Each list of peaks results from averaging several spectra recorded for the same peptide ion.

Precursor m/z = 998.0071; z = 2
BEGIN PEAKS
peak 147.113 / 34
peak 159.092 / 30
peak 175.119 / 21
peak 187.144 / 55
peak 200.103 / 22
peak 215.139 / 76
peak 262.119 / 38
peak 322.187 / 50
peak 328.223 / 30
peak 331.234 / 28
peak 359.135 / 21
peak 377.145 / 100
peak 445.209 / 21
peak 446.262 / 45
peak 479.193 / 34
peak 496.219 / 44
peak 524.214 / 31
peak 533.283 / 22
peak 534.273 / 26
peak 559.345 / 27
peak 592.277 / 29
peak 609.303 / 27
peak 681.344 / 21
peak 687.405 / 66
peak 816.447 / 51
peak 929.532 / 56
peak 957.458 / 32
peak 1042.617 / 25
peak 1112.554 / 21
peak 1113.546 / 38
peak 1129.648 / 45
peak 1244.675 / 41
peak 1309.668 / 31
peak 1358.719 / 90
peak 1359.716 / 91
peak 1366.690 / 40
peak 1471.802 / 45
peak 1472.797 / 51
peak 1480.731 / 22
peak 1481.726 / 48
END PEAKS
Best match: FNN[Deamidated]FINDSLLEGAIDALK, 0.90; or FN[Deamidated]NFINDSLLEGAIDALK, 0.10
Same sequence; the site is what is uncertain.
PTMs: deamidation on N3
Formula: C90H139N21O30
Backbone bonds with an ion: 14 of 17
Ions assigned under the best match:
BEGIN PEAKS
peak 147.113 / 34 "y1"
peak 159.092 / 30 "unassigned"
peak 175.119 / 21 "unassigned"
peak 187.144 / 55 "unassigned"
peak 200.103 / 22 "unassigned"
peak 215.139 / 76 "unassigned"
peak 262.119 / 38 "b2"
peak 322.187 / 50 "unassigned"
peak 328.223 / 30 "unassigned"
peak 331.234 / 28 "y3"
peak 359.135 / 21 "b3-H2O"
peak 377.145 / 100 "b3"
peak 445.209 / 21 "unassigned"
peak 446.262 / 45 "y4"
peak 479.193 / 34 "unassigned"
peak 496.219 / 44 "a4"
peak 524.214 / 31 "b4"
peak 533.283 / 22 "unassigned"
peak 534.273 / 26 "unassigned"
peak 559.345 / 27 "y5"
peak 592.277 / 29 "unassigned"
peak 609.303 / 27 "unassigned"
peak 681.344 / 21 "unassigned"
peak 687.405 / 66 "y7"
peak 816.447 / 51 "y8"
peak 929.532 / 56 "y9"
peak 957.458 / 32 "unassigned"
peak 1042.617 / 25 "y10"
peak 1112.554 / 21 "unassigned"
peak 1113.546 / 38 "unassigned"
peak 1129.648 / 45 "y11"
peak 1244.675 / 41 "y12"
peak 1309.668 / 31 "unassigned"
peak 1358.719 / 90 "y13"
peak 1359.716 / 91 "y13 iso1"
peak 1366.690 / 40 "unassigned"
peak 1471.802 / 45 "y14"
peak 1472.797 / 51 "y14 iso1"
peak 1480.731 / 22 "unassigned"
peak 1481.726 / 48 "unassigned"
END PEAKS

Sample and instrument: This one is from Escherichia coli. The experiment used HCD for fragmentation.